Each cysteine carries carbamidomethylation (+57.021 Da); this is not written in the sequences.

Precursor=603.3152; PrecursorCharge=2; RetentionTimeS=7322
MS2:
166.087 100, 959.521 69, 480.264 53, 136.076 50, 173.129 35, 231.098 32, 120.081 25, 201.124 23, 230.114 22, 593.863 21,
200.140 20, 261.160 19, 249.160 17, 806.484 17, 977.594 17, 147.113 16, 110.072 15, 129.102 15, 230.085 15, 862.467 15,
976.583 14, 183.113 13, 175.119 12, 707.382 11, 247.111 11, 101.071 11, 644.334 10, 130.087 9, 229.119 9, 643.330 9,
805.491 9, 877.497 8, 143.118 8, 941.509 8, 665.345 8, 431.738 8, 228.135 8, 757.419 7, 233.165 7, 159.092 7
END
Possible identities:
* VM[Oxidation]PPDLTAFAK (prob. 75%)
Fragment ions:
- 120.081: F immonium
- 129.102: y1-18
- 130.087: y1-17
- 147.113: y1
- 183.113: b2-64
- 200.140: y2-18
- 201.124: y2-17
- 247.111: b2
- 431.738: y8(2+)
- 480.264: y9(2+)
- 862.467: y8
- 941.509: y9-18
- 959.521: y9

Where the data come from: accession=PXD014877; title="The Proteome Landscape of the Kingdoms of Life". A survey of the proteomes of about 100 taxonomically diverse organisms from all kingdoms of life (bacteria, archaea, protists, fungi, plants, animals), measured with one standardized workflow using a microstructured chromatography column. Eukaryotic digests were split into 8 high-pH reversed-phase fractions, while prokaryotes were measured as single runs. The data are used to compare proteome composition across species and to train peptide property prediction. Cleavage enzyme: trypsin. The mass spectrometer used was Q Exactive, with HCD as the fragmentation method.